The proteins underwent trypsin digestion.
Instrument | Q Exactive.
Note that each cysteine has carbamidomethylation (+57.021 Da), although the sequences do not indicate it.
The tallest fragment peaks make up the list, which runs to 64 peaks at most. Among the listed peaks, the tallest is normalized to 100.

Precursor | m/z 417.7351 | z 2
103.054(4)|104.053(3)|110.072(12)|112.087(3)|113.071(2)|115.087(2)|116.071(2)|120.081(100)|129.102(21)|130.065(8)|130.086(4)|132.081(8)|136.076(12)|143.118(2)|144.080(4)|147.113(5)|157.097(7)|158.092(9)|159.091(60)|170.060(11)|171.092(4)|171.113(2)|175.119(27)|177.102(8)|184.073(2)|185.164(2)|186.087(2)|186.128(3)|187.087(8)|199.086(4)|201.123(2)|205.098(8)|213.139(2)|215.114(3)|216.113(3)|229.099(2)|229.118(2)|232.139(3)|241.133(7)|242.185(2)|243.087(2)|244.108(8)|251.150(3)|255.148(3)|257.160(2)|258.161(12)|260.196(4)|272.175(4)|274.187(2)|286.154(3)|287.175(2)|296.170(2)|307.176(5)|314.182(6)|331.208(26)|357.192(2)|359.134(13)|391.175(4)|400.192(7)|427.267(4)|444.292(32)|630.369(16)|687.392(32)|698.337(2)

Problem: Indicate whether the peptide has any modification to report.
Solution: No.

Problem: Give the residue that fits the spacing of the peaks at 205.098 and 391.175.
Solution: The separation is 186.077, consistent with tryptophan (W) at residue mass 186.079.

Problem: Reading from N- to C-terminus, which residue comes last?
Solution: Arginine (R)

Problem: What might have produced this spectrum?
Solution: FGWLGVR - very high

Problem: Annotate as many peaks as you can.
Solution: 120.08 [imm. F]; 159.09 [imm. W]; 444.29 [y4]; 687.39 [y6]; 175.12 [y1]; 331.21 [y3]; 129.10 [internal GV-CO]; 630.37 [y5]; 158.09 [y1-NH3]; 205.10 [b2]; 187.09 [b2-H2O]; 177.10 [a2]; 244.11 [internal GW]; 157.10 [internal GV]; 314.18 [y3-NH3]; 307.18 [y5-NH3++]; 427.27 [y4-NH3]; 391.18 [b3]; 112.09 [imm. R-NH3]; 216.11 [internal GW-CO]; 257.16 [y2-NH3]; 143.12 [internal LG-CO]; 171.11 [internal LG]; 357.19 [internal GWL]; 274.19 [y2]

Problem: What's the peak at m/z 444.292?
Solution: What appears at m/z 444.292 is y4, namely the last 4 residues (LGVR), charge 1+.

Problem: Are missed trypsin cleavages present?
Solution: Count: 0.

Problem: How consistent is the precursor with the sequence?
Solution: Calculated m/z 417.7347 implies an error of +1.0 ppm.